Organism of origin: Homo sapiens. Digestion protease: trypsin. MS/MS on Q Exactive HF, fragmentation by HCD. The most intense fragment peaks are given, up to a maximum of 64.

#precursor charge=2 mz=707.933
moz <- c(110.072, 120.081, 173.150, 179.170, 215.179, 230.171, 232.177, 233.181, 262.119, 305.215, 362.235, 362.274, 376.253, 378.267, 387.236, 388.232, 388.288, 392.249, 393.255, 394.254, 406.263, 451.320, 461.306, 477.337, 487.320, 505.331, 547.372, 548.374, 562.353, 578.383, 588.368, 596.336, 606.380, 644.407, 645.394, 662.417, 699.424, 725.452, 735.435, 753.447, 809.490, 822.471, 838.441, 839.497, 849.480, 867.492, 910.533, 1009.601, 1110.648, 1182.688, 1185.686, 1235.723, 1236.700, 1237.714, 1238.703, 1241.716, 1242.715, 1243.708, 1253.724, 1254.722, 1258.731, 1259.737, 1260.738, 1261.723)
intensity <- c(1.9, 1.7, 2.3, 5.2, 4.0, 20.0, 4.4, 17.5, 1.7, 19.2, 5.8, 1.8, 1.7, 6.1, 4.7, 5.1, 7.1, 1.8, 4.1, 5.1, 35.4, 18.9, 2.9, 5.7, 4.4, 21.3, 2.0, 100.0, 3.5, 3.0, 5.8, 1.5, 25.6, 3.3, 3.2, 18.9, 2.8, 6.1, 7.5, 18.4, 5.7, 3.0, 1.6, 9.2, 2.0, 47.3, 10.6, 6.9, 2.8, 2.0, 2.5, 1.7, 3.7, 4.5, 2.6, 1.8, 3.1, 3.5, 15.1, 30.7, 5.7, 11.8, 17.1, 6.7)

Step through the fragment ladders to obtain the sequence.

Taking the precursor at m/z 707.933 with its charge of 2+, we get a neutral mass of 1413.851 Da.

y-ion ladder, read starting at the C-terminus, from H2O plus a proton (19.018):
y1 451.320: +432.302 = K(+304.21)
y2 548.374: +97.054 = P
y3 662.417: +114.043 = N
y4 809.490: +147.073 = F
y5 910.533: +101.043 = T
y6 1009.601: +99.068 = V
Interval from the last y ion to the full peptide (MH+): 405.26 = T with the terminal +304.21

b ions in order from the N-terminus, measured from a proton (1.007):
b1 406.263: +405.256 = T with the terminal +304.21
b2 505.331: +99.068 = V
b3 606.380: +101.049 = T
b4 753.447: +147.067 = F
b5 867.492: +114.045 = N
MH+ - H2O - last b ion: 529.36 = possibly K(+304.21) + P (order not shown)

The matched peptide reads [+304.2071]-TVTFNPK[+304.2071] and has a calculated mass of 1413.848 Da.

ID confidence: 0.99
Ions assigned:
451.320: y(1)
548.374: y(2)
662.417: y(3)
809.490: y(4)
910.533: y(5)
1009.601: y(6)
406.263: b(1)
505.331: b(2)
606.380: b(3)
753.447: b(4)
867.492: b(5)
644.407: y(3)-18
645.394: y(3)-17
487.320: b(2)-18
588.368: b(3)-18
735.435: b(4)-18
849.480: b(5)-18
378.267: a(1)
477.337: a(2)
578.383: a(3)
725.452: a(4)
839.497: a(5)
699.424: prec-17^2
262.119: int FN
120.081: immonium F
305.215: tag ion